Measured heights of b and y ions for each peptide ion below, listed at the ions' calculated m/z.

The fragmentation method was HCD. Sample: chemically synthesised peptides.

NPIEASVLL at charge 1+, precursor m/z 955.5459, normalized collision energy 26
[525.267,999] = b5,[454.230,680] = b4,[824.451,659] = b8,[612.299,595] = b6,[325.187,404] = b3,[711.367,404] = b7,[212.103,128] = b2

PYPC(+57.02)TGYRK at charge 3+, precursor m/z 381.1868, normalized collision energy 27
[441.219,999] = y7 2+,[624.346,250] = y5,[784.377,240] = y6,[522.750,200] = y8 2+,[261.123,120] = b2,[523.299,110] = y4,[392.692,80] = y6 2+,[466.277,40] = y3,[262.153,20] = y4 2+,[303.214,20] = y2,
[518.207,20] = b4,[881.430,20] = y7

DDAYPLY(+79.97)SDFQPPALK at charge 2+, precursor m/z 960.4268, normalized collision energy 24
[728.350,999] = y12 2+,[1455.692,250] = y12,[525.340,170] = y5,[302.098,160] = b3,[809.881,130] = y13 2+,[1002.525,50] = y9,[465.162,40] = b4,[1245.555,40] = y10,[1395.514,30] = b11,[231.061,20] = b2,
[260.197,10] = y2,[428.287,10] = y4,[562.214,10] = b5,[915.493,10] = y8,[918.328,10] = b7,[1267.455,10] = b10,[1358.639,10] = y11

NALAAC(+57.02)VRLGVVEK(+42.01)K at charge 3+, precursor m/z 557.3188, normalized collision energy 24
[686.392,999] = y12 2+,[742.935,939] = y13 2+,[650.874,400] = y11 2+,[299.171,160] = b3,[186.087,140] = b2,[615.355,80] = y10 2+,[778.453,50] = y14 2+,[317.218,40] = y2,[370.208,30] = b4,[535.340,20] = y9 2+,
[147.113,10] = y1,[545.329,10] = y4

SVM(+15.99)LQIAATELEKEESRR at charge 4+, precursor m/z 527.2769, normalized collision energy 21
[640.667,999] = y16 3+,[187.108,194] = b2,[591.655,166] = y15 3+,[674.347,139] = y11 2+,[511.274,111] = y13 3+,[709.865,111] = y12 2+,[766.407,83] = y13 2+,[553.960,55] = y14 3+,[638.828,55] = y10 2+,[830.444,55] = b8,
[334.143,28] = b3,[473.579,28] = y12 3+,[575.286,28] = b5

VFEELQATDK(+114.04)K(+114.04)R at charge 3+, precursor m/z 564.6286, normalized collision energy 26
[723.371,999] = y10 2+,[796.905,490] = y11 2+,[247.144,230] = b2,[658.849,190] = y9 2+,[946.506,130] = y6,[594.328,120] = y8 2+,[875.469,120] = y5,[417.257,50] = y2,[473.757,50] = y6 2+,[774.422,50] = y4,
[1074.565,50] = y7,[438.238,40] = y5 2+,[537.786,40] = y7 2+,[175.119,30] = y1,[376.187,30] = b3,[746.372,20] = b6